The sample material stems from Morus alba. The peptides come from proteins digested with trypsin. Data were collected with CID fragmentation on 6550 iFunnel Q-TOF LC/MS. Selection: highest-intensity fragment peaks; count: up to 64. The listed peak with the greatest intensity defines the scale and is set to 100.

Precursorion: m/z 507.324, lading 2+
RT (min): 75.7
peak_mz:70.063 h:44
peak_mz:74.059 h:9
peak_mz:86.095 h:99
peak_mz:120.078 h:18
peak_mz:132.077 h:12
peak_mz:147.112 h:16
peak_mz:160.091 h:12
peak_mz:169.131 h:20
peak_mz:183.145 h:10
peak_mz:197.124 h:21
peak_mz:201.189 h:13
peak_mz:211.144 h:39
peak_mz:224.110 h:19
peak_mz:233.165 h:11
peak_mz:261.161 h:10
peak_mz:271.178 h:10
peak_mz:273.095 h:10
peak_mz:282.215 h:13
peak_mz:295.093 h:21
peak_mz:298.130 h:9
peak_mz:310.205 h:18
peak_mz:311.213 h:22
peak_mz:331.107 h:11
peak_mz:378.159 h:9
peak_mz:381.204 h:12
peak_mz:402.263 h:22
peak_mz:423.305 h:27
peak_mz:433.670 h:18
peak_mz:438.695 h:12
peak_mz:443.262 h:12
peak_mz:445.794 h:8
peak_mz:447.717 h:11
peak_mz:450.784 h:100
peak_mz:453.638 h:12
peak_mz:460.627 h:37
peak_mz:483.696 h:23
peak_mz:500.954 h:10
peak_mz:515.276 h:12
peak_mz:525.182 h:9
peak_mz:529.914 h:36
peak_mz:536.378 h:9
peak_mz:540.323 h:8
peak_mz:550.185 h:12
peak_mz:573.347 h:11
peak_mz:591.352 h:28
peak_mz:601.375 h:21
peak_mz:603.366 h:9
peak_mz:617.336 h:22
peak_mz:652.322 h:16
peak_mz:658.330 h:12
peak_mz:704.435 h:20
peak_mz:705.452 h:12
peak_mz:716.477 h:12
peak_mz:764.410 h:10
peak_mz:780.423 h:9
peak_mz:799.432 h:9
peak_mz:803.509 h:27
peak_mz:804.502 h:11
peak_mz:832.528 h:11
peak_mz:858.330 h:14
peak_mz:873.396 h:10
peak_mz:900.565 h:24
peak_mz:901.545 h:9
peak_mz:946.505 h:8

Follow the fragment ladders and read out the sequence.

The precursor appears at m/z 507.324 with charge 2+; its neutral mass is 1012.633 Da.

Take water plus a proton (19.018) as the start and read the y series from the C-terminus:
y1 147.112: +128.094 = K
y 591.352: +444.240 = a gap (residues unknown)
y 704.435: +113.083 = L/I
y 803.509: +99.074 = V
y 900.565: +97.056 = P
MH+ - last y ion: 113.08 = L/I

b series (read from the N-terminus; start 1.007, a proton):
b2 211.144: +210.137 = possibly L/I + P (order not shown)
b4 423.305: +212.161 = possibly L/I + V (order not shown)
b5 536.378: +113.073 = L/I

Between the cleavages of b 536.378 and y 147.112, by the precursor mass: 331.16 = a gap (residues unknown)

These steps get as far as LPVLL<gap 331.16>K, leaving the gaps open. Each L may be isoleucine.

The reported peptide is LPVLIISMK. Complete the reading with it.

Gap 331.16 -> ISM (331.157)
Its calculated mass is 1012.635 Da, and the precursor gives 1012.633.

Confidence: very strong
Labelled peaks: [(70.06, "immonium P"), (86.10, "immonium L/I"), (147.11, "y(1)"), (211.14, "b(2)"), (282.22, "a(3)"), (402.26, "y(7)(2+)"), (423.31, "b(4)"), (450.78, "y(8)(2+)"), (536.38, "b(5)"), (573.35, "y(5)-H2O"), (591.35, "y(5)"), (704.44, "y(6)"), (803.51, "y(7)"), (900.57, "y(8)")]